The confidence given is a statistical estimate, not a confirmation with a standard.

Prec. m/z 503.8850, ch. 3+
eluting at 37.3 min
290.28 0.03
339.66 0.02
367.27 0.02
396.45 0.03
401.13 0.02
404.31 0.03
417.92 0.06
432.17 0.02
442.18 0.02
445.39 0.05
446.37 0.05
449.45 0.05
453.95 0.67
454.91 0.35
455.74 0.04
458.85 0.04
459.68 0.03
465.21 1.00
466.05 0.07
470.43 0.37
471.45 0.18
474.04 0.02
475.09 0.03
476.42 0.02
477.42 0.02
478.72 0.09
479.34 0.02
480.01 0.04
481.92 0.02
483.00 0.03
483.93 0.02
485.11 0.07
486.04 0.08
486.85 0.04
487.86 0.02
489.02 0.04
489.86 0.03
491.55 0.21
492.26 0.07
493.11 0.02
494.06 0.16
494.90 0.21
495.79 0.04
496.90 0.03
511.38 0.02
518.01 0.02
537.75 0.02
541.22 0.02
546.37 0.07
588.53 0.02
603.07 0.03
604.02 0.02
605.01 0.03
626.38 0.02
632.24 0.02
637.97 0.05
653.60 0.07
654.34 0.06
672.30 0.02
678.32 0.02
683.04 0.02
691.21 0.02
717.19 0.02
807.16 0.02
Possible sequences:
  EEC[Carbamidomethyl]GKVES[Phospho]PPAAR 0.98
Modifications: carbamidomethylation on C3 and phosphorylation on S8
Elemental formula: C58H97N18O25PS
Theoretical neutral mass: 1508.6331 Da
Error: +0.1 ppm
Bond coverage: 3 of 12
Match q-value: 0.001
Residues whose order the peaks leave open: E1-K5, V6-E7, P9-R13
Matched peaks: 453.95 [y(8)^2], 491.55 [b(8)-H2O^2 or b(8)-NH3^2], 511.38 [y(5)], 678.32 [y(6)]

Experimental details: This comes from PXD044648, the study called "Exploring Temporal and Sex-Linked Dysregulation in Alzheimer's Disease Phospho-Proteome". The sample analysed here came from Mus musculus. Sample conditions: material: hippocampus; time: 9 months of age; extract: TiO2-enriched phosphopeptides. Proteins were digested with trypsin. Fragmentation by CID; spectra measured on LTQ Orbitrap Elite. Fragments were measured at unit resolution, so match them within 0.5 m/z.